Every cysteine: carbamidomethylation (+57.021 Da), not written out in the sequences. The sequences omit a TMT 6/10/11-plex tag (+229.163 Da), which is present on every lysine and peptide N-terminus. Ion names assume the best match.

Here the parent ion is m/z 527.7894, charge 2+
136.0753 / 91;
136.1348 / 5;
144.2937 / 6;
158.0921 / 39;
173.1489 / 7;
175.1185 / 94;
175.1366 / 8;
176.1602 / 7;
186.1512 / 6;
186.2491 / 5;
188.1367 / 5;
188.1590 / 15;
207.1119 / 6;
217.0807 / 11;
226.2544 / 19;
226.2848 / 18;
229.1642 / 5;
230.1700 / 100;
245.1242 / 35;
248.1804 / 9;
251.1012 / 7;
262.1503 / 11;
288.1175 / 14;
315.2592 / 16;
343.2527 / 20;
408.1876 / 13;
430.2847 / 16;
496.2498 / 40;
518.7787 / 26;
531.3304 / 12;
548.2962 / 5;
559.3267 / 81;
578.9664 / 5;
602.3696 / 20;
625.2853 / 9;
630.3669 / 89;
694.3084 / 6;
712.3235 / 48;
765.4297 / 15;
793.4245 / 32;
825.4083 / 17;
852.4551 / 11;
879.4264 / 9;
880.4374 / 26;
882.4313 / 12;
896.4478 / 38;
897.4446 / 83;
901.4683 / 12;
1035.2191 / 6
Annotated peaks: y1 +R at 175.1185, y2 +S at 262.1503, y4 +AY at 496.2498, y5 +E at 625.2853, y6 +S at 712.3235, b1 +L at 343.2527, b2 +S at 430.2847, b3 +E at 559.3267, b4 +A at 630.3669, b5 +Y at 793.4245, y1-NH3 at 158.0921, y2-NH3 at 245.1242, y3-NH3 at 408.1876, y6-H2O at 694.3084, a1 at 315.2592, a3 at 531.3304, a4 at 602.3696, a5 at 765.4297, precursor-H2O^2+ at 518.7787, SE internal at 217.0807, YS internal at 251.1012, SEA internal at 288.1175, immonium Y at 136.0753, tag ion at 230.1700
Match: LSEAYSR (confidence 99%)
Chemical formula: C43[13C]4H76N11[15N]O15; From protein: Breast cancer anti-estrogen resistance protein 3 (BCAR3, O75815); Location: 208-214; Organism: Homo sapiens; Observed mass: 1053.564 Da

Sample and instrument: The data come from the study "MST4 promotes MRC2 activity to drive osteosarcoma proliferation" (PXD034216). Material from Homo sapiens was analysed. Sample conditions: strain: SaOS-2; material: osteosarcoma cells; tmt mix: MST4 overexpression and empty vector control, three replicates each. Cleaved with trypsin. The peptide ions were fragmented by HCD; the mass spectrometer was Orbitrap Fusion.